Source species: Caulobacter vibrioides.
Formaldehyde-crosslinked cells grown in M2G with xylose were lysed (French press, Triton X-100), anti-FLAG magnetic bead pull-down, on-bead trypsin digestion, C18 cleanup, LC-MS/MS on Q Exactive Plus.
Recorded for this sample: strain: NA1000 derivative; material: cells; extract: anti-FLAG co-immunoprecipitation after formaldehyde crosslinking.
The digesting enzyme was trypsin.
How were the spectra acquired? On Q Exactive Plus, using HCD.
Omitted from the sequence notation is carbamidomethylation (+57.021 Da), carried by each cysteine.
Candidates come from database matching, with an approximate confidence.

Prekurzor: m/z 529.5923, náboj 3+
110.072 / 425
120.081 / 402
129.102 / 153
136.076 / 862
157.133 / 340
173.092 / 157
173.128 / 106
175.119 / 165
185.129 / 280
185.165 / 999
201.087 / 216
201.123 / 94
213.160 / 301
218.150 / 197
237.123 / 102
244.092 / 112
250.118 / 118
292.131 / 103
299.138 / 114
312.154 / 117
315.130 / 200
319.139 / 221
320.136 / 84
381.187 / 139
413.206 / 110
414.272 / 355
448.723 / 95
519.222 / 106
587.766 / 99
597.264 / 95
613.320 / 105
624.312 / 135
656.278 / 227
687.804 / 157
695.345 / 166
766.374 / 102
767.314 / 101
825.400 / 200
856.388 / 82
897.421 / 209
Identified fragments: 319.139 -> y2 +HY, 519.222 -> y4 +AE, 656.278 -> y5 +H, 897.421 -> y7 +LQ, 587.766 -> y9^2 +NY, 687.804 -> y11^2 +AE, 213.160 -> b2 +VL, 767.314 -> y6-17, 185.165 -> a2, 157.133 -> int(LA-28), 173.092 -> int(AE-28), 185.129 -> int(LA), 201.087 -> int(AE), 244.092 -> int(EN), 315.130 -> int(AEN), 110.072 -> Imm-H, 136.076 -> Imm-Y
Putative peptide: VLAENYLQHAEHY
Assignment confidence: 0.99
Close rivals: none in contention
Modified residues: none; Chemical formula: C72H103N19O22; Monoisotopic mass: 1585.7525 Da; Error: +1.6 ppm; Matched intensity: 60%; Protein match: DUF4167 domain-containing protein (CCNA_00920, A0A0H3C6N5); Position in protein: 67-79; Protein's organism: Caulobacter vibrioides; Residues whose order the peaks leave open: V1-L2, A3-E4, N5-Y6, L7-Q8, A10-E11, H12-Y13